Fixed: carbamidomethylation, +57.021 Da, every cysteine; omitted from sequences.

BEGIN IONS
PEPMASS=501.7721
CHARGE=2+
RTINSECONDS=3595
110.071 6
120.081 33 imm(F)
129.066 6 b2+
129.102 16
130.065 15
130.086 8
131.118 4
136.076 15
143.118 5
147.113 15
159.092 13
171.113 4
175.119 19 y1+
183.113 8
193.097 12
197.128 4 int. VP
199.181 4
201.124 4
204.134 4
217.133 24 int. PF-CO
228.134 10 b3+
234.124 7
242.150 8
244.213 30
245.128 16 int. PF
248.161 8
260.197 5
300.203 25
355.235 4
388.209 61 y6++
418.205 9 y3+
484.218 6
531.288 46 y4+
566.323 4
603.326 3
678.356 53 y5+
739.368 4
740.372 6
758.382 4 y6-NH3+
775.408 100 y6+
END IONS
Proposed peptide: AGVPFLNER
Estimated probability: 99%
Modifications: none
Formula: C45H71N13O13
Intensity explained: 61%
Cleavages seen: 6 of 8
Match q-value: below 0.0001
Precursor neutral mass: 1001.530 Da
Order not fixed by the main ion series: A1-G2, N7-E8

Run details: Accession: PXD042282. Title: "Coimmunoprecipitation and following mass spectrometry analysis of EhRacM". In terms of species, the sample is from Entamoeba histolytica HM-1:IMSS. Experimental condition: strain: HM-1:IMSS; material: trophozoites; genotype: empty vector (pEhEx-HA mock); treatment: DSP crosslinking; medium: BIS medium; extract: anti-HA co-immunoprecipitation eluate. The sample was digested using trypsin. Spectra from Orbitrap Fusion Lumos.